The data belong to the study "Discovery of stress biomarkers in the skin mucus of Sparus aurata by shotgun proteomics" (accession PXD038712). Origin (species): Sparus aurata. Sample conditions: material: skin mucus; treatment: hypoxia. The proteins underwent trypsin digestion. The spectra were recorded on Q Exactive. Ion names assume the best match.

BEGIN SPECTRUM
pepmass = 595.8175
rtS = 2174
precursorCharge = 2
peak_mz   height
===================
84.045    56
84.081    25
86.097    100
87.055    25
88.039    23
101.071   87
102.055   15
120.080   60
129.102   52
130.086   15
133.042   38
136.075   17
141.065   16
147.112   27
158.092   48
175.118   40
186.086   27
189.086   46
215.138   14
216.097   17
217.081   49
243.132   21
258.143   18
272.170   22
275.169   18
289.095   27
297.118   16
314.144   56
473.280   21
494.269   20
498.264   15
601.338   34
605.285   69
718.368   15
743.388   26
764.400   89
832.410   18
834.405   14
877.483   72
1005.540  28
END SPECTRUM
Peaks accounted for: 175.118 is y_1 +R, 473.280 is y_4 +QAV, 601.338 is y_5 +Q, 764.400 is y_6 +Y, 877.483 is y_7 +L, 1005.540 is y_8 +Q, 186.086 is b_2 +NA, 314.144 is b_3 +Q, 297.118 is b_3-NH3, 87.055 is a_1, 158.092 is a_2, 84.045 is Q-NH3 immonium, 86.097 is L/I immonium, 101.071 is Q immonium, 136.075 is Y immonium
Top hit: NAQLYQQAVR
Estimated confidence: 99%
Calculated monoisotopic mass: 1189.6204 Da
Explained intensity: 51%
Backbone bonds with an ion: 6 of 9
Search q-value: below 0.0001
Source protein: Periplakin (PPL, A0A671V0I1)
Species: Sparus aurata
Observed mass: 1189.620 Da